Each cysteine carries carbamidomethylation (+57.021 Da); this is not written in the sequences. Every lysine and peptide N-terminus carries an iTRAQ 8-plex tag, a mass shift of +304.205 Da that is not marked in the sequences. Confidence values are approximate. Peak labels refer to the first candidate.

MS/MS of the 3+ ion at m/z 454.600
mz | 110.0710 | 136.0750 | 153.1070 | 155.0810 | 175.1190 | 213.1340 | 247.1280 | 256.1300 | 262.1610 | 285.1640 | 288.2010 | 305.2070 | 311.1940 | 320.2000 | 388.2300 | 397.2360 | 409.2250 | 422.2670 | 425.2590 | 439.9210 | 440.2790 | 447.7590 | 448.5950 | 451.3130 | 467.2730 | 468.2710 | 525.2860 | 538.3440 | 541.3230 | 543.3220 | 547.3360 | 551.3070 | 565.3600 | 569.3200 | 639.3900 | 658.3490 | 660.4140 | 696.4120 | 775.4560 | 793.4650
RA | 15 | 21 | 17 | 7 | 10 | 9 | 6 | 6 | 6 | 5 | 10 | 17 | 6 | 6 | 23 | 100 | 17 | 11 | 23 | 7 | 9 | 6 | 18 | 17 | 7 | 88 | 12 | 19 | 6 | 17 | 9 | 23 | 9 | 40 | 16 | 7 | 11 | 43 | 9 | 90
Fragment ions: 110.0710 -> immonium H, 136.0750 -> immonium Y, 155.0810 -> internal PG, 175.1190 -> y1, 213.1340 -> y3++, 256.1300 -> internal TPG, 288.2010 -> y2, 311.1940 -> y5-H2O++, 320.2000 -> y5++, 388.2300 -> y7-H2O++, 397.2360 -> y7++, 425.2590 -> y3, 440.2790 -> a1, 447.7590 -> y8++, 448.5950 -> p-H2O+++, 468.2710 -> b1, 538.3440 -> y4, 541.3230 -> a2, 551.3070 -> b2-H2O, 569.3200 -> b2, 639.3900 -> y5, 696.4120 -> y6, 775.4560 -> y7-H2O, 793.4650 -> y7
What it could be:
* YTPGTLHLR, 99%
Modifications: only the fixed ones
Molecular formula: C55[13C]7H100N17[15N]O16
Share of listed intensity explained: 77%
Cleavages seen: 8 of 8
Source protein: SGNH hydrolase-type esterase domain-containing protein (PHATRDRAFT_bd1252, B7S3S6)
Protein positions: 419-427
Observed mass: 1360.778 Da

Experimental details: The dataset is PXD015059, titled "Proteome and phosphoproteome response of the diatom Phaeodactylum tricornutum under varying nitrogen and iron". Organism: Phaeodactylum tricornutum. Conditions of this sample: material: cells. The digest was prepared with trypsin. MS used: LTQ Orbitrap Velos.